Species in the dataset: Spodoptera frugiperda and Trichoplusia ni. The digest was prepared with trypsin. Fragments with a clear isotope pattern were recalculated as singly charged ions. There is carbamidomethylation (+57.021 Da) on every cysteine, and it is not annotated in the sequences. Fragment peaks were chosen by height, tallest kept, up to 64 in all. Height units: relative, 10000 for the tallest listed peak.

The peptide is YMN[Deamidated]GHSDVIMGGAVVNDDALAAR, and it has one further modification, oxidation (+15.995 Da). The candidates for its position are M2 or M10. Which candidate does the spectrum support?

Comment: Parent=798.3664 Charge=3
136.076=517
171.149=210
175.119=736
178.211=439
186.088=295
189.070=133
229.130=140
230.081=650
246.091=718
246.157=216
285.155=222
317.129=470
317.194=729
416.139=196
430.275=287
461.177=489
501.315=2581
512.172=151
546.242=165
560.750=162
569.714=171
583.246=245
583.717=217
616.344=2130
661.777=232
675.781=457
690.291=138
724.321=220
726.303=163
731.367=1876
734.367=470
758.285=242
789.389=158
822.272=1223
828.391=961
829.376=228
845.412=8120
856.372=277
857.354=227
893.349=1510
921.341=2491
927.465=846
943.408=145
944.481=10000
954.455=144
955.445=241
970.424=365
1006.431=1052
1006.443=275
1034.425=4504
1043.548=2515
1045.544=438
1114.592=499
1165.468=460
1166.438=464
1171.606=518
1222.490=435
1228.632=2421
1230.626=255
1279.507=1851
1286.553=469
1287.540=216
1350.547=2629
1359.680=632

The site that agrees with b7 at 822.272, b8 at 921.341 and b9 at 1034.425 is M2 and not M10. The residue carrying it is M2: YM[Oxidation]N[Deamidated]GHSDVIMGGAVVNDDALAAR.

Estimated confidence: 0.90
Peak labels:
136.076: Imm-Y
175.119: y1
186.088: GGA internal
189.070: MG internal
229.130: y2-NH3
246.091: MGG internal
246.157: y2
285.155: GGAV internal
317.129: MGGA internal
317.194: y3
416.139: NDDA internal
430.275: y4
461.177: b8++
501.315: y5
616.344: y6
675.781: b13++
731.367: y7
822.272: b7
828.391: y8-NH3
845.412: y8
893.349: a8
921.341: b8
927.465: y9-NH3
944.481: y9
970.424: b9-CH4SO
1006.431: a9
1034.425: b9
1043.548: y10
1114.592: y11
1165.468: b10
1171.606: y12
1222.490: b11
1228.632: y13
1279.507: b12
1286.553: b13-CH4SO
1350.547: b13
1359.680: y14